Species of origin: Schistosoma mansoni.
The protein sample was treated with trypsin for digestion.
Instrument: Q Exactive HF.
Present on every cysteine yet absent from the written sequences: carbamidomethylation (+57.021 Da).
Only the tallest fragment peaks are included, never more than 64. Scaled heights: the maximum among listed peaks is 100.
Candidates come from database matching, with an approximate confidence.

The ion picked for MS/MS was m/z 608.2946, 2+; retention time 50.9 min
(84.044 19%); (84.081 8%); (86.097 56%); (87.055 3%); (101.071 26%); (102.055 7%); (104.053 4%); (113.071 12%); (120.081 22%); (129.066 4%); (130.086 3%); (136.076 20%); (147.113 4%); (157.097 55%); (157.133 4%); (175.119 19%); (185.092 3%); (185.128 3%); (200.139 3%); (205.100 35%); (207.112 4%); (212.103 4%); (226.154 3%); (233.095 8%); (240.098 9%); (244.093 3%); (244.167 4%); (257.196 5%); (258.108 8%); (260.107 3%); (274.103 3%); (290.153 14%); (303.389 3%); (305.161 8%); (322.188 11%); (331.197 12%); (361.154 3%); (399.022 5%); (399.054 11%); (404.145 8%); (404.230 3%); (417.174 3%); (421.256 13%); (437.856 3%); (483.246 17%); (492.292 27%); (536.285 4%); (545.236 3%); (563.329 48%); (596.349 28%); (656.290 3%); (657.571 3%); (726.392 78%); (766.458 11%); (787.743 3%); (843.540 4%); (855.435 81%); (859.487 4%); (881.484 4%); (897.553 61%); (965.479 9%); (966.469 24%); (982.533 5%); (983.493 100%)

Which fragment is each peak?
y1 175.119
y2 322.188
y3 421.256
y4 492.292
y5 563.329
y6 726.392
y7 855.435
y8 983.493
b2 233.095
b3 361.154
y2-NH3 305.161
y3-NH3 404.230
y8-H2O 965.479
y8-NH3 966.469
y8-H2O++ 483.246
a2 205.100
internal-QE-H2O 240.098
internal-QE 258.108
internal-MQ 260.107
Imm-E-H2O 84.044
Imm-Q 101.071
Imm-E 102.055
Imm-M 104.053
Imm-F 120.081
Imm-Y 136.076

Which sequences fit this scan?
  TMQEYAAVFR (prob. 0.99)

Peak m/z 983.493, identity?
Peak at m/z 983.493, assigned y8: the last 8 residues (QEYAAVFR), charge 1+.

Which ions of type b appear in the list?
b2 and b3.

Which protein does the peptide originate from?
Succinate dehydrogenase [ubiquinone] flavoprotein subunit, mitochondrial (G4LY63), residues 503 to 512.

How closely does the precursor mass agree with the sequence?
The theoretical value, m/z 608.2950, yields a relative error of -0.6 ppm.